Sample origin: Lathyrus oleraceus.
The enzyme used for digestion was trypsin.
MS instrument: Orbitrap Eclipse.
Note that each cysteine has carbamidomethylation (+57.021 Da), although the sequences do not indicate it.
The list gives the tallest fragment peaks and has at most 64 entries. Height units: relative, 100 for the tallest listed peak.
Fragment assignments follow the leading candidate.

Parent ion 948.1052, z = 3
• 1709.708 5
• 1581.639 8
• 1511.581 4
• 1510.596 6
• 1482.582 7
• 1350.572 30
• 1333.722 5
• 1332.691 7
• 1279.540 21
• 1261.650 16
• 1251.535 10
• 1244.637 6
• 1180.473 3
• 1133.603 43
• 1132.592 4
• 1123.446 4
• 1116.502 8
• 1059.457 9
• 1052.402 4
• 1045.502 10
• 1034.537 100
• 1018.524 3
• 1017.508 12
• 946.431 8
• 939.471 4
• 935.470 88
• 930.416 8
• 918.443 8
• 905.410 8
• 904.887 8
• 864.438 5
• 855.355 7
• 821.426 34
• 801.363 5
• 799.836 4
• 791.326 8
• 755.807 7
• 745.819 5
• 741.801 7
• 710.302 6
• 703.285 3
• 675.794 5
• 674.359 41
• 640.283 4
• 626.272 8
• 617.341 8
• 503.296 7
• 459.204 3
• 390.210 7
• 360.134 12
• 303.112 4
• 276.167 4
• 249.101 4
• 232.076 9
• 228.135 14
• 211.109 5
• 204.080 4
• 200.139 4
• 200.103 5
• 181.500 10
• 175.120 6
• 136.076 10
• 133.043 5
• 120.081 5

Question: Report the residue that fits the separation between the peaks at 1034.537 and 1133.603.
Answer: It works out to 99.066, which fits valine (V) (residue mass 99.068).

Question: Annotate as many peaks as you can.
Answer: y1 +R (175.120), y2 +T (276.167), y3 +N (390.210), y4 +L (503.296), y5 +N (617.341), y6 +G (674.359), y7 +F (821.426), y8 +N (935.470), y9 +V (1034.537), y10 +V (1133.603), y11 +Q (1261.650), y12 +A (1332.691), b2 +VQ (228.135), b6 (801.363), b7 +E (930.416), b8 +E (1059.457), b10 +GY (1279.540), b10++ (640.283), b11 +A (1350.572), b11++ (675.794), b12 +C (1510.596), b12++ (755.807), b13 +A (1581.639), b13++ (791.326), b14 +Q (1709.708), b14++ (855.355), b15++ +V (904.887), y8-NH3 (918.443), y9-NH3 (1017.508), y11-NH3 (1244.637), b2-NH3 (211.109), a2 (200.139), internal AQ (200.103), internal AC-CO (204.080), internal AC (232.076), internal ACA (303.112), internal CAQ (360.134), internal CAQV (459.204), immonium F (120.081), immonium C(cam) (133.043), immonium Y (136.076)

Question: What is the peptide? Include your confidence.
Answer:
1. VQSWYHEEGYACAQVVNFGNLNTR - 99%